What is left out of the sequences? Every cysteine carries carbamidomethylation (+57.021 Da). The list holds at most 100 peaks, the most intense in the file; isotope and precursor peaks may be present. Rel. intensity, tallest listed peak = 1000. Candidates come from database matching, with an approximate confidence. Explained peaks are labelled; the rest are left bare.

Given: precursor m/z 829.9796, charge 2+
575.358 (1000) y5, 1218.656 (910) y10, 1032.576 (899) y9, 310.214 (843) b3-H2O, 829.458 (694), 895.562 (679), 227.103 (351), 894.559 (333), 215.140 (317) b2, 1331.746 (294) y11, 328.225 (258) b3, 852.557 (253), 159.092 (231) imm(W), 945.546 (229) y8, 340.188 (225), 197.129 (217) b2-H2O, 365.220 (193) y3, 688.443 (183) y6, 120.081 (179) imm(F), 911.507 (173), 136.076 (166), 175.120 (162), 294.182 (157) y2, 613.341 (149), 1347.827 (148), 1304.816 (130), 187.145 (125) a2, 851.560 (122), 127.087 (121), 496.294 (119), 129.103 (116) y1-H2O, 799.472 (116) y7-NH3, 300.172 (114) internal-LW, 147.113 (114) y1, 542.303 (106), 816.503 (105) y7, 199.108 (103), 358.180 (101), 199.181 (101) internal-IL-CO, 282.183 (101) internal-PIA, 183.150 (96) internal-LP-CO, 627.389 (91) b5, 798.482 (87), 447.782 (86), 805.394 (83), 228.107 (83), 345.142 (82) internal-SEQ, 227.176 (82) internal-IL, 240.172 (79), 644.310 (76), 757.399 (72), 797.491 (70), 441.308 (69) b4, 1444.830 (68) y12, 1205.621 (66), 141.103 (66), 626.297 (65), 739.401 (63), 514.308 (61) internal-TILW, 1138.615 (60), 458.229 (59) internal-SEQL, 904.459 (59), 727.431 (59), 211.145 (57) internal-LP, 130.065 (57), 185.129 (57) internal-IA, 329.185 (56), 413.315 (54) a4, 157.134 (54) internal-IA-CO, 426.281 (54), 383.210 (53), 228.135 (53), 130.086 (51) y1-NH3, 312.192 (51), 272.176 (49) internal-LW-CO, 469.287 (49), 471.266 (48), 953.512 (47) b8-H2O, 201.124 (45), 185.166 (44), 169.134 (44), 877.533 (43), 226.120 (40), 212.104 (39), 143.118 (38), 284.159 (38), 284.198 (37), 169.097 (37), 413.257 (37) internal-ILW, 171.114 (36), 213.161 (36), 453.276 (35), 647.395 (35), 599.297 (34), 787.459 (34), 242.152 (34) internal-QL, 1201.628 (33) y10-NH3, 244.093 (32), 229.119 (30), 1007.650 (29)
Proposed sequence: LTILWSEQLPIAFK (high, 99%)
Modifications: none | Theoretical neutral mass: 1657.9443 Da | Explained intensity: 55% | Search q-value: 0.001 | Neutral mass: 1657.945 Da | Peptide ends: one end was not made by the enzyme | Order not shown by the fragments: L1-T2, P10-I11

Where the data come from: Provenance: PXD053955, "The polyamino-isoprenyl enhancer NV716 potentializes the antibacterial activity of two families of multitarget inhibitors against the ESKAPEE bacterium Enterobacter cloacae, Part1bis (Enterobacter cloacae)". Sampled organism(s): Enterobacter cloacae. Recorded for this sample: strain: ATCC 23355; material: cell lysate; extract: streptavidin enrichment of click-labelled proteins. Digestion: trypsin. Tandem mass spectra were obtained on Q Exactive Plus. The peak lists were processed by MaxQuant, which moves fragments of known charge to their 1+ m/z.